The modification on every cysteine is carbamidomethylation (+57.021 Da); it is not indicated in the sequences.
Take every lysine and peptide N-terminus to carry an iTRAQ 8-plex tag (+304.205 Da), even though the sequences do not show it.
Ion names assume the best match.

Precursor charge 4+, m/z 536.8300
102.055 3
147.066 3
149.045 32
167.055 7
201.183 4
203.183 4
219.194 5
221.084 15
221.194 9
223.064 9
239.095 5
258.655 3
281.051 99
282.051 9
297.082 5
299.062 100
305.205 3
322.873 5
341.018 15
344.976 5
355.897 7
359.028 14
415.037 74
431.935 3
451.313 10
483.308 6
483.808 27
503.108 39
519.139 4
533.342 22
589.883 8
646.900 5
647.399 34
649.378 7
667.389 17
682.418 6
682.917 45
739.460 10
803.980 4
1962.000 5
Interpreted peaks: y1 +K 451.313; y3 +ES 667.389; b3++ +TQK 483.808; b4++ +V 533.342; b5++ +I 589.883; b6++ +D 647.399; b7++ +A 682.917; b8++ +I 739.460; b9++ +E 803.980; y3-H2O 649.378; E immonium 102.055
Peptide: TQKVIDAIESK
Match probability: 0.99
Mods: only the fixed ones
Calculated mass: 2143.2980 Da
Error: -3.3 ppm
Backbone bonds with an ion: 8 of 10

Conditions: Taxon: Phaeodactylum tricornutum. Mass spectrometer used: LTQ Orbitrap Velos.